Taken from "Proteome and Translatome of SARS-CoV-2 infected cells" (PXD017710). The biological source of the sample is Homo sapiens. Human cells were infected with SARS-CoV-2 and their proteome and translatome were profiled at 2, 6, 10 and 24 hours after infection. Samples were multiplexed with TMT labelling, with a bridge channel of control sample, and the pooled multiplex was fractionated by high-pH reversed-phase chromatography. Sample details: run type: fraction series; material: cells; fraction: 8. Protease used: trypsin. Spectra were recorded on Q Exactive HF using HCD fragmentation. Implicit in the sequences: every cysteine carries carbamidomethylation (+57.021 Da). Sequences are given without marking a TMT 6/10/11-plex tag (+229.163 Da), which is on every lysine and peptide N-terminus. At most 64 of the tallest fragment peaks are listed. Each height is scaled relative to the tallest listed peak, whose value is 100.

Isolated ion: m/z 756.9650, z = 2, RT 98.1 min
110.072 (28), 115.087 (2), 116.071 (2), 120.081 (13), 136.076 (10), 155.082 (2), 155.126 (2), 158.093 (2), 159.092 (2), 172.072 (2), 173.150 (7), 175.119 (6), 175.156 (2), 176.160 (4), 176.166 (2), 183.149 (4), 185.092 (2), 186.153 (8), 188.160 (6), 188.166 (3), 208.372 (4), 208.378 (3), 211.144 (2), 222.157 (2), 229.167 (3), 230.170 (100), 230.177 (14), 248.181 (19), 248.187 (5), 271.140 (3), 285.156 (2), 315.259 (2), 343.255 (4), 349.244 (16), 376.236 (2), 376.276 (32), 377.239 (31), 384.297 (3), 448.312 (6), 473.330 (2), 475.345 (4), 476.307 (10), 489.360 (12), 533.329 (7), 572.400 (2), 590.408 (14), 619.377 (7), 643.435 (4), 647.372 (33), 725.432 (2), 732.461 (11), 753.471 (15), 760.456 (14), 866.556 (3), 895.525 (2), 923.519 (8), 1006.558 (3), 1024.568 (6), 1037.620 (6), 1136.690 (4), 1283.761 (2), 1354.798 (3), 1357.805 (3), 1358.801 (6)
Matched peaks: 376.276: y1 +K, 489.360: y2 +L, 590.408: y3 +T, 753.471: y4 +Y, 866.556: y5 +I, 1037.620: y7 +GN, 1136.690: y8 +V, 377.239: b1 +F, 476.307: b2 +V, 533.329: b3 +G, 647.372: b4 +N, 760.456: b5 +I, 923.519: b6 +Y, 1024.568: b7 +T, 572.400: y3-H2O, 1006.558: b7-H2O, 349.244: a1, 448.312: a2, 619.377: a4, 732.461: a5, 895.525: a6, 172.072: GN internal, 271.140: VGN internal, 285.156: GNI internal, 120.081: imm(F), 136.076: imm(Y), 230.170: whole tag
Possible identities: {"FVGNIYTLK": "99%"}
PTMs: only the fixed ones | Chemical formula: C67[13C]8H119N13[15N]2O17 | Monoisotopic mass: 1511.9117 Da | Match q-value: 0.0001 | Organism: Homo sapiens